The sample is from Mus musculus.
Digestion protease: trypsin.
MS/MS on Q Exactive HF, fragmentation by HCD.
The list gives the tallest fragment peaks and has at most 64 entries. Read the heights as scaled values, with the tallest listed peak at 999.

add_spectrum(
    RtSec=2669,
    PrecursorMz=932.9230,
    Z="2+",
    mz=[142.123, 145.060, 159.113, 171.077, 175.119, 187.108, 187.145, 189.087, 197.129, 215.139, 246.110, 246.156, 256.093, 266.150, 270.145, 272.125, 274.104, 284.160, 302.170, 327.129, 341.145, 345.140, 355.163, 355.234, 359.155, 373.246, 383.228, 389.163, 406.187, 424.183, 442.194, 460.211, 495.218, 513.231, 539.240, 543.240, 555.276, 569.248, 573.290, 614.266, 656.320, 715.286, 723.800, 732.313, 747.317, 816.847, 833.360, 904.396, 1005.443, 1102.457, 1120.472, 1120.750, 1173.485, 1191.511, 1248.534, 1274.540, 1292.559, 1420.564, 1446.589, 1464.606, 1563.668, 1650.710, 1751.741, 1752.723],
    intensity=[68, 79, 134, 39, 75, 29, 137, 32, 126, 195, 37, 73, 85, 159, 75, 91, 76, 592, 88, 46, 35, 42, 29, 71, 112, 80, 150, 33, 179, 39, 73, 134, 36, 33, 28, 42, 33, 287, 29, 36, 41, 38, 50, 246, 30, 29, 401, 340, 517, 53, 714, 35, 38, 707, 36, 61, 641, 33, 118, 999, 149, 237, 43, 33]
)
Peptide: LNSVTTEDTATYYC[Carbamidomethyl]AR
Posterior probability: 99%
Calculated mass: 1863.8309 Da | Share of listed intensity explained: 39% | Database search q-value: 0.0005 | Precursor neutral mass: 1863.831 Da
Peak labels: 175.12 (y1), 246.16 (y2), 406.19 (y3), 569.25 (y4), 732.31 (y5), 833.36 (y6), 904.40 (y7), 1005.44 (y8), 1120.47 (y9), 1751.74 (y15), 389.16 (y3-NH3), 715.29 (y5-NH3), 1102.46 (y9-H2O), 284.16 (internal VTT-H2O), 302.17 (internal VTT)